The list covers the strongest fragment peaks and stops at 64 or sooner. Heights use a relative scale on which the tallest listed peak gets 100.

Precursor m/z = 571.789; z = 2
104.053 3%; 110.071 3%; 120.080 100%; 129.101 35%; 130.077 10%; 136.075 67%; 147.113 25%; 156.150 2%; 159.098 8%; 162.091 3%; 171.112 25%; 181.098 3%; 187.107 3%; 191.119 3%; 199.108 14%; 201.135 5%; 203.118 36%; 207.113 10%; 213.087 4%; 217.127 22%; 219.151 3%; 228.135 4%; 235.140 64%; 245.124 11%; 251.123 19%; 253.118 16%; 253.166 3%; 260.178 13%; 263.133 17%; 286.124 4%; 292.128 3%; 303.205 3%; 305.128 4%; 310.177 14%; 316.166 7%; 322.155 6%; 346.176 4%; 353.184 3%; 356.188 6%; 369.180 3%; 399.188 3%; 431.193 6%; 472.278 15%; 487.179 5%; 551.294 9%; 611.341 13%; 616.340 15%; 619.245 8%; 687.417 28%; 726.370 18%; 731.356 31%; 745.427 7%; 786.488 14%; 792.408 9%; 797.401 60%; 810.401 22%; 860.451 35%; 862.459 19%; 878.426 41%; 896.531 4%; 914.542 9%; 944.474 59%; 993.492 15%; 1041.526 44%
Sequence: TPFADTSLYK
Certainty: high, 99%
Matched intensity: 46%; Backbone bonds with an ion: 7 of 9; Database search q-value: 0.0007; Order taken from the database: T6-L8
Fragment matches: 120.080 immonium F, 136.075 immonium Y, 797.401 y7+, 944.474 y8+, 1041.526 y9+, 129.101 y1-H2O+, 147.113 y1+, 171.112 a2+, 726.370 y6+, 199.108 b2+, 310.177 y2+, 611.341 y5+, 316.166 internal PFA, 431.193 internal PFAD, 346.176 b3+, 181.098 b2-H2O+

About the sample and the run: Peptides were generated by digestion with trypsin.